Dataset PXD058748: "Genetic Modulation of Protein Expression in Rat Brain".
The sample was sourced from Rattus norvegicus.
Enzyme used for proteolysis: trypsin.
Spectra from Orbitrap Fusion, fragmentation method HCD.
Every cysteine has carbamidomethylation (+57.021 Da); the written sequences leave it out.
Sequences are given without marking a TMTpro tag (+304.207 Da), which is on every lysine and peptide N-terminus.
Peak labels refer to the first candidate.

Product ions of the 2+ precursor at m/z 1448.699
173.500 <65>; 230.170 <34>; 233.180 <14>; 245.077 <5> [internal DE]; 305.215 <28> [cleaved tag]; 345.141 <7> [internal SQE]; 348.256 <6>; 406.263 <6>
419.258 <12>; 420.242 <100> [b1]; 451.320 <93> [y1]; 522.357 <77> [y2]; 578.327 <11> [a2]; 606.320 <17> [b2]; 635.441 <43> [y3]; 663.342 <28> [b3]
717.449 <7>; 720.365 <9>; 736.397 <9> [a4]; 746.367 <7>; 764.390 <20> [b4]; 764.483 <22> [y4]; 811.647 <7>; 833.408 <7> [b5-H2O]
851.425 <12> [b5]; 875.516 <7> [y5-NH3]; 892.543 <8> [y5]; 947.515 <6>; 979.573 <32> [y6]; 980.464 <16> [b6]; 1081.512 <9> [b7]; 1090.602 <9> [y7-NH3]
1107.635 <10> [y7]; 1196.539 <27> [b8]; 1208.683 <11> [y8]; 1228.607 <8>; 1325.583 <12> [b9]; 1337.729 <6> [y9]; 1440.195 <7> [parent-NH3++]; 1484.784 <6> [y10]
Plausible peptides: {"DWGTSETDESFETQSQELAK": "high"}
Mods: only the fixed ones
Formula: C112[13C]14H192N26[15N]4O47
Matched intensity: 78%
Backbone bonds with an ion: 19 of 19
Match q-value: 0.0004
Protein match: Rab11 family-interacting protein 5 (Rab11fip5, A0A0G2K1W1)
Residues: 1003-1022